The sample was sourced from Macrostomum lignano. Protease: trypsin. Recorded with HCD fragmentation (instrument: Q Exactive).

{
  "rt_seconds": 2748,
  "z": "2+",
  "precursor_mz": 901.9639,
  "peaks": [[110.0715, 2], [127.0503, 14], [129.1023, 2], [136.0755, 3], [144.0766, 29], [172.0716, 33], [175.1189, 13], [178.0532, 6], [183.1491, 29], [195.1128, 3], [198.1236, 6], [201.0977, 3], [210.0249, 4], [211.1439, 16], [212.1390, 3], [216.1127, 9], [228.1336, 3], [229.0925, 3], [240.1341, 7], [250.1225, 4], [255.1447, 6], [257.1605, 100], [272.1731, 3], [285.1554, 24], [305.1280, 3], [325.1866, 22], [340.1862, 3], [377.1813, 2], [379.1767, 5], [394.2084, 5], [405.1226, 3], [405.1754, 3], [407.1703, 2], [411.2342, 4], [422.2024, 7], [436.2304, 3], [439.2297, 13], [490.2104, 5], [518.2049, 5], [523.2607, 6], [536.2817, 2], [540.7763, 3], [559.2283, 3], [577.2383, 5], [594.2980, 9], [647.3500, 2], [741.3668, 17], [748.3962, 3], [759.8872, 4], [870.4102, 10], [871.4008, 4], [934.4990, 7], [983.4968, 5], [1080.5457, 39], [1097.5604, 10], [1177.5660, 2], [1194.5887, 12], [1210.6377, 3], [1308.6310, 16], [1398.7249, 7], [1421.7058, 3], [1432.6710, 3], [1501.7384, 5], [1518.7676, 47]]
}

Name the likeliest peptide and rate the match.
1. (+57.02)-NLPINNPIEFASNFR | very likely

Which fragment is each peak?
175.1189,y1
436.2304,y3
523.2607,y4
594.2980,y5
741.3668,y6
870.4102,y7
983.4968,y8
1080.5457,y9
540.7763,y9++
1194.5887,y10
1308.6310,y11
1421.7058,y12
1518.7676,y13
759.8872,y13++
172.0716,b1
285.1554,b2
1177.5660,y10-NH3
1501.7384,y13-NH3
144.0766,a1
257.1605,a2
183.1491,int. LP-CO
201.0977,int. NN-CO
211.1439,int. LP
228.1336,int. IN
229.0925,int. NN
325.1866,int. PIN
340.1862,int. PIE
439.2297,int. PINN
536.2817,int. PINNP

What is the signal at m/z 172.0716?
The ion observed at m/z 172.0716 is b1. It represents the first residue (N), charge 1+.